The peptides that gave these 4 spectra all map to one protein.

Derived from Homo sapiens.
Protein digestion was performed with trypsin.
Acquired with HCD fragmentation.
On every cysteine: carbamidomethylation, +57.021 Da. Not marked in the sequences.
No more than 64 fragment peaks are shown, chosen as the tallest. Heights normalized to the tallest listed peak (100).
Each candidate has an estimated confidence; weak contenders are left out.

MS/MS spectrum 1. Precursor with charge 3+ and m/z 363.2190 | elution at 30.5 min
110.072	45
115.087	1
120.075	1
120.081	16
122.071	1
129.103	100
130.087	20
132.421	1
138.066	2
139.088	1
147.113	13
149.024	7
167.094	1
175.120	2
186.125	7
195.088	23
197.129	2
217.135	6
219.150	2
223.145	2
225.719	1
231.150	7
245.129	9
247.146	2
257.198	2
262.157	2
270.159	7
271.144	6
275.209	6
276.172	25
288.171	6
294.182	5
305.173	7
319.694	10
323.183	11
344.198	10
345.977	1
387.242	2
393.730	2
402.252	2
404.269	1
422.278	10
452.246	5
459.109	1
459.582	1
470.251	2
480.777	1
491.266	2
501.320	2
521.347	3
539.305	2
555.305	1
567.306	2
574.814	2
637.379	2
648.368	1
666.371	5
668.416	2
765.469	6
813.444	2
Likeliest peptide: HGKPFVFKK
Probability: 0.99
Identified fragments: 147.11: y1, 275.21: y2, 422.28: y3, 521.35: y4, 668.42: y5, 765.47: y6, 195.09: b2, 323.18: b3, 567.31: b5, 666.37: b6, 813.44: b7, 129.10: y1-H2O, 130.09: y1-NH3, 257.20: y2-H2O, 404.27: y3-H2O, 305.17: b3-H2O, 648.37: b6-H2O, 167.09: a2, 186.13: internal GK, 217.14: internal PF-CO, 219.15: internal FV-CO, 245.13: internal PF, 247.15: internal FV, 276.17: internal FK, 344.20: internal PFV, 491.27: internal PFVF, 110.07: immonium H, 120.08: immonium F

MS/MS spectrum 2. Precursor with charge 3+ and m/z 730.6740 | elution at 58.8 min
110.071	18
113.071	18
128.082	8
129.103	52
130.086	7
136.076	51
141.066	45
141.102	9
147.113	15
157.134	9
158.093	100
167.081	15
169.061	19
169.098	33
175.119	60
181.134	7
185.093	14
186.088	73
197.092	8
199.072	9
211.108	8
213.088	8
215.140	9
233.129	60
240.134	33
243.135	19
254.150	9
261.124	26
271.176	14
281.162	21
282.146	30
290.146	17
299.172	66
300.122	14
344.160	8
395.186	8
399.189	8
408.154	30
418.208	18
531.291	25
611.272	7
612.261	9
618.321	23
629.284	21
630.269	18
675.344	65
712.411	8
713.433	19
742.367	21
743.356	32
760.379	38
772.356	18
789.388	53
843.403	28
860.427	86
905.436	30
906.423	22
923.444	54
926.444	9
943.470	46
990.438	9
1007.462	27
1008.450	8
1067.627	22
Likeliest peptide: QFHSFIYPYM[Oxidation]ANGSLQDR
Probability: 0.99
Identified fragments: 175.12: y1, 290.15: y2, 418.21: y3, 531.29: y4, 618.32: y5, 675.34: y6, 789.39: y7, 860.43: y8, 1007.46: y9, 760.38: b6, 923.44: b7, 1008.45: b17 2+, 158.09: y1-NH3, 843.40: y8-NH3, 990.44: y9-NH3, 395.19: b3-H2O, 629.28: b5-H2O, 630.27: b5-NH3, 742.37: b6-H2O, 743.36: b6-NH3, 905.44: b7-H2O, 906.42: b7-NH3, 186.09: internal AN, 233.13: internal YP-CO, 261.12: internal YP, 110.07: immonium H, 136.08: immonium Y

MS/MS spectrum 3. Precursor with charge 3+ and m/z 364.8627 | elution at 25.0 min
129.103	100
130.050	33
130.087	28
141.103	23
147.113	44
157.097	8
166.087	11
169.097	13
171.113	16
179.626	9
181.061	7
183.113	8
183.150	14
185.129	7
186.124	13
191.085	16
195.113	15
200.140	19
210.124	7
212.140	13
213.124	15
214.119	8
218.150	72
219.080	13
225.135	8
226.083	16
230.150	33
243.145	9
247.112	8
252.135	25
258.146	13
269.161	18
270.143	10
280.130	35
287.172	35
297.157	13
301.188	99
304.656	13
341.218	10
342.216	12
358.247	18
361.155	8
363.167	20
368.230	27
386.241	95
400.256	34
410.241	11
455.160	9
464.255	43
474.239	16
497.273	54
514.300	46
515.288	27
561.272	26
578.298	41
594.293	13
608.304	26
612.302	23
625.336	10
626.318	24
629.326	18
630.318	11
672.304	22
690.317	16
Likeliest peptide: KTGVENVM[Oxidation]AK
Probability: 0.99
Identified fragments: 147.11: y1, 218.15: y2, 464.26: y4, 578.30: y5, 230.15: b2, 287.17: b3, 386.24: b4, 515.29: b5, 258.15: b5 2+, 629.33: b6, 129.10: y1-H2O, 130.09: y1-NH3, 200.14: y2-H2O, 301.19: y3-CH4SO, 400.26: y4-CH4SO, 514.30: y5-CH4SO, 561.27: y5-NH3, 690.32: y6-NH3, 212.14: b2-H2O, 213.12: b2-NH3, 269.16: b3-H2O, 270.14: b3-NH3, 368.23: b4-H2O, 497.27: b5-H2O, 612.30: b6-NH3, 358.25: a4, 157.10: internal GV, 186.12: internal NV-CO, 191.09: internal M[Oxidation]A-CO, 214.12: internal NV, 219.08: internal M[Oxidation]A, 247.11: internal VM[Oxidation], 361.16: internal NVM[Oxidation]

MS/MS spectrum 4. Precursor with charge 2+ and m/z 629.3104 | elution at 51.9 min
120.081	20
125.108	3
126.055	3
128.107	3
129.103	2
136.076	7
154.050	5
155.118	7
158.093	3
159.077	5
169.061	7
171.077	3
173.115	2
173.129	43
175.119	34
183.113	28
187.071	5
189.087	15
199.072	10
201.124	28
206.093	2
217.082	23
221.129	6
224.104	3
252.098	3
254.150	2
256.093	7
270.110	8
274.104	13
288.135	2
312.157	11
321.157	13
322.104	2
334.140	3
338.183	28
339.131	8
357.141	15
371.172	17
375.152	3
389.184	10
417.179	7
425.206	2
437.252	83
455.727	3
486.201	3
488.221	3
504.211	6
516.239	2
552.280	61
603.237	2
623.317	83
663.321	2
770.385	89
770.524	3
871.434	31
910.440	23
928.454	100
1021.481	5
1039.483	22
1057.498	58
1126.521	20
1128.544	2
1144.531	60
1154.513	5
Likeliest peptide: ISQ[Deamidated]GTFADVYR
Probability: 0.99
Identified fragments: 175.12: y1, 338.18: y2, 437.25: y3, 552.28: y4, 623.32: y5, 770.39: y6, 871.43: y7, 928.45: y8, 1057.50: y9, 1144.53: y10, 201.12: b2, 158.09: y1-NH3, 321.16: y2-NH3, 910.44: y8-H2O, 455.73: y8-H2O 2+, 1039.48: y9-H2O, 1126.52: y10-H2O, 183.11: b2-H2O, 173.13: a2, 159.08: internal GT, 187.07: internal Q[Deamidated]G, 189.09: internal SQ[Deamidated]-CO, 199.07: internal SQ[Deamidated]-H2O, 217.08: internal SQ[Deamidated], 256.09: internal SQ[Deamidated]G-H2O, 274.10: internal SQ[Deamidated]G, 334.14: internal FAD, 375.15: internal SQ[Deamidated]GT, 120.08: immonium F, 136.08: immonium Y

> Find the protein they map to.
Interleukin-1 receptor-associated kinase-like 2 (IRAK2, O43187).

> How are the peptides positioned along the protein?
ISQGTFADVYR (216-226), HGKPFVFKK (230-238), QFHSFIYPYMANGSLQDR (280-297), KTGVENVMAK (443-452).

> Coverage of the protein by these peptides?
8% coverage, from 48 of 625 residues.